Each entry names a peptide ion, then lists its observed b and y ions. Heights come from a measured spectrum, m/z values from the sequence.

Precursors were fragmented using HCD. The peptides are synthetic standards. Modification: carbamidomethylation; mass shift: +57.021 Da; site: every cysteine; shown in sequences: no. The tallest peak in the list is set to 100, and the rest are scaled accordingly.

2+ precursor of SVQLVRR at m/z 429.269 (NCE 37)
175.119	100	y1
187.108	20	b2
315.166	16	b3
331.220	3	y2
336.219	16	y5++
385.753	11	y6++
428.250	6	b4
430.288	6	y3
543.373	8	y4
671.431	11	y5
683.420	6	b6

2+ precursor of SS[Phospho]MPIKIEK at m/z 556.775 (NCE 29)
147.113	16	y1
255.038	1	b2
276.155	6	y2
364.239	24	y6++
389.239	8	y3
429.760	4	y7++
517.334	8	y4
630.419	6	y5
727.471	100	y6
858.512	2	y7

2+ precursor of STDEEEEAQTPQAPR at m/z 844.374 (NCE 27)
175.119	2	y1
189.087	2	b2
272.172	34	y2
304.114	5	b3
343.209	14	y3
433.157	8	b4
471.267	3	y4
562.199	12	b5
568.320	100	y5
669.368	54	y6
691.242	9	b6
797.426	38	y7
820.284	12	b7
868.464	39	y8
891.321	13	b8
997.506	27	y9
1019.380	9	b9
1120.428	20	b10
1126.549	26	y10
1255.591	12	y11
1384.634	2	y12
1416.576	5	b13
1499.661	2	y13

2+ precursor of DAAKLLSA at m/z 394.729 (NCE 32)
177.087	100	y2
187.071	64	b2
258.108	16	b3
290.171	7	y3
386.203	18	b4
403.255	4	y4
499.287	51	b5
531.350	24	y5
602.387	40	y6
612.372	20	b6
699.404	2	b7

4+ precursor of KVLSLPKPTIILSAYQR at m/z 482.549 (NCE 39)
175.119	25	y1
228.171	6	b2
233.624	3	y3++
303.178	15	y2
341.255	12	b3
428.287	9	b4
466.241	44	y3
482.813	5	b9++
537.278	29	y4
539.355	10	b10++
541.371	28	b5
595.897	2	b11++
624.310	100	y5
638.424	2	b6
652.439	2	b12++
737.394	28	y6
766.519	7	b7
964.619	2	b9
1077.703	4	b10

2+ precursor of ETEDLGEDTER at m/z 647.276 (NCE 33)
175.119	8	y1
231.098	8	b2
304.162	3	y2
405.209	15	y3
410.196	1	y7++
475.167	4	b4
520.236	16	y4
649.279	12	y5
706.300	100	y6
819.384	25	y7
934.411	24	y8
1063.454	17	y9
1164.501	1	y10

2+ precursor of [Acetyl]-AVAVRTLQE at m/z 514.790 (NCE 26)
148.060	64	y1
213.123	75	b2
276.119	33	y2
284.160	71	b3
320.692	3	b6++
377.235	4	b7++
383.229	10	b4
389.203	5	y3
408.732	16	y7++
458.267	30	y8++
490.251	5	y4
539.330	14	b5
640.378	16	b6
646.352	62	y5
745.420	90	y6
753.462	77	b7
816.457	100	y7
881.520	50	b8
915.526	17	y8

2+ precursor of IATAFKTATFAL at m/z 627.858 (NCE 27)
132.102	65	y1
185.128	100	b2
203.139	87	y2
286.176	33	b3
350.207	13	y3
357.213	10	b4
453.258	8	b9++
504.282	14	b5
526.792	13	b10++
562.311	20	b11++
751.435	24	y7
804.461	11	b8
898.503	55	y8
905.509	44	b9
969.540	30	y9
1052.578	51	b10
1070.588	75	y10
1123.615	23	b11
1141.625	23	y11

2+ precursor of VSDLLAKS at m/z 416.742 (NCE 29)
106.050	4	y1
187.108	42	b2
234.145	23	y2
302.135	19	b3
305.182	24	y3
367.208	2	y7++
415.219	7	b4
418.266	27	y4
528.303	4	b5
531.350	18	y5
599.340	3	b6
646.377	66	y6
733.409	100	y7

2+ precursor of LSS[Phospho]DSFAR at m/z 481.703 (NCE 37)
175.119	34	y1
201.123	11	b2
246.156	22	y2
393.224	23	y3
480.257	100	y4
595.283	26	y5
762.282	4	y6

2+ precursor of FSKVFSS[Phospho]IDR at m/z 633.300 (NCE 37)
175.119	100	y1
235.108	20	b2
290.146	13	y2
363.203	31	b3
403.230	21	y3
462.271	70	b4
516.250	6	y8++
559.766	4	y9++
570.228	5	y4
609.340	8	b5
657.260	5	y5
804.329	29	y6
1031.492	3	y8

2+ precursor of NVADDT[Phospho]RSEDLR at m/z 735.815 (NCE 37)
175.119	14	y1
214.119	7	b2
285.156	2	b3
288.203	100	y2
388.206	3	y6++
403.230	3	y3
619.305	5	y5
956.420	2	y7
1183.426	3	b10

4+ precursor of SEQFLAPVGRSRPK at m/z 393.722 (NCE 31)
147.113	4	y1
217.082	7	b2
244.166	2	y2
299.519	12	y8+++
345.140	22	b3
350.714	4	y6++
400.248	10	y7++
448.775	100	y8++
484.293	38	y9++
487.299	1	y4
492.209	17	b4
540.835	8	y10++
605.293	4	b5
614.370	2	y11++
643.400	1	y5